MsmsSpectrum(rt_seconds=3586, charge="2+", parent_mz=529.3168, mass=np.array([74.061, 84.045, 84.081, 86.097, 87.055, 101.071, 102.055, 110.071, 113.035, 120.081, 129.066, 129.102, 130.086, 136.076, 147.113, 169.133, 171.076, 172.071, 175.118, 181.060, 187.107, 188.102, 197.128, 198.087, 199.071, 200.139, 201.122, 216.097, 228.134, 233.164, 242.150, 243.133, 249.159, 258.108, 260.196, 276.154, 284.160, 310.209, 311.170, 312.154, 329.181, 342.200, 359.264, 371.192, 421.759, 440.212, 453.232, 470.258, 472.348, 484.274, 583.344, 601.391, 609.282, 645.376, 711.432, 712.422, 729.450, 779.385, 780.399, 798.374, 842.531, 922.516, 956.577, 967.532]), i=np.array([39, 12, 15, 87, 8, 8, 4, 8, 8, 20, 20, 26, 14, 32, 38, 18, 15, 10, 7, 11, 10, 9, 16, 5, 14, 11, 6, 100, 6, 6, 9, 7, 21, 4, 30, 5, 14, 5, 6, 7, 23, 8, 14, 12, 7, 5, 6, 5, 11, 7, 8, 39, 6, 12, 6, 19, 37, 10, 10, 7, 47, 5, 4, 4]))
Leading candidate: TNLQELVLK (0.99)
PTMs: none; Formula: C47H84N12O15; Precursor error: +1.1 ppm; Backbone bonds with an ion: 8 of 8
Annotated peaks: 147.113 is y1 | 260.196 is y2 | 359.264 is y3 | 472.348 is y4 | 601.391 is y5 | 729.450 is y6 | 842.531 is y7 | 956.577 is y8 | 216.097 is b2 | 329.181 is b3 | 129.102 is y1-18 | 130.086 is y1-17 | 711.432 is y6-18 | 712.422 is y6-17 | 198.087 is b2-18 | 199.071 is b2-17 | 311.170 is b3-18 | 312.154 is b3-17 | 440.212 is b4-17 | 74.061 is a1 | 188.102 is a2 | 200.139 is int(NL-28) | 228.134 is int(NL) | 242.150 is int(LQ) | 243.133 is int(EL) | 258.108 is int(QE) | 342.200 is int(ELV) | 371.192 is int(LQE) | 470.258 is int(QELV) | 484.274 is int(LQEL) | 84.045 is immonium E-18 | 84.081 is immonium K-17 | 86.097 is immonium L/I | 87.055 is immonium N | 101.071 is immonium Q | 102.055 is immonium E

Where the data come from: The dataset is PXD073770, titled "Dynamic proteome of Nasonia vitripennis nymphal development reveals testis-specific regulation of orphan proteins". The sample was sourced from Nasonia vitripennis. Digestion was done with trypsin. MS/MS acquired on Q Exactive HF.